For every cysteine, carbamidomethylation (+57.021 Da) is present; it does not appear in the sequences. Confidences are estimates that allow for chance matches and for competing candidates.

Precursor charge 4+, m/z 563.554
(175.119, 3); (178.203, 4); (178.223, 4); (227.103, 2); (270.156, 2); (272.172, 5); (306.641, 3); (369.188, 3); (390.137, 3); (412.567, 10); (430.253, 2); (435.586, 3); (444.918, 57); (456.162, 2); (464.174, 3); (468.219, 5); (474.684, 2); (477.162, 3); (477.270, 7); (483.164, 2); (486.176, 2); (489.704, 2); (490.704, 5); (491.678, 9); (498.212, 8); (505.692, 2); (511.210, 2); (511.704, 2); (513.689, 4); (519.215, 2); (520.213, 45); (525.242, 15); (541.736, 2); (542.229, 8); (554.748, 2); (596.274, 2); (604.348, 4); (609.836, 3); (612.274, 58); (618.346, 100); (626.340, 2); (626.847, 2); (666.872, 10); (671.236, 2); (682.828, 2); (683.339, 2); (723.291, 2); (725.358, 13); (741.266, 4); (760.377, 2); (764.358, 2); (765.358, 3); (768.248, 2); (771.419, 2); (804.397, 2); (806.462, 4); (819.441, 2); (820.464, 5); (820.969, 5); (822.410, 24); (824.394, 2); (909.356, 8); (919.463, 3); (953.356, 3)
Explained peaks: none made
Leading candidate: unidentified
Neutral mass: 2250.187 Da

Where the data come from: The sample was prepared from Macaca mulatta. Sample conditions: material: depleted plasma; health: cortical injury of primary motor cortex; time: 14 days after injury (before second infusion). The proteins had been digested by trypsin. The fragmentation method was HCD, and the measurements were made on Orbitrap Fusion Lumos.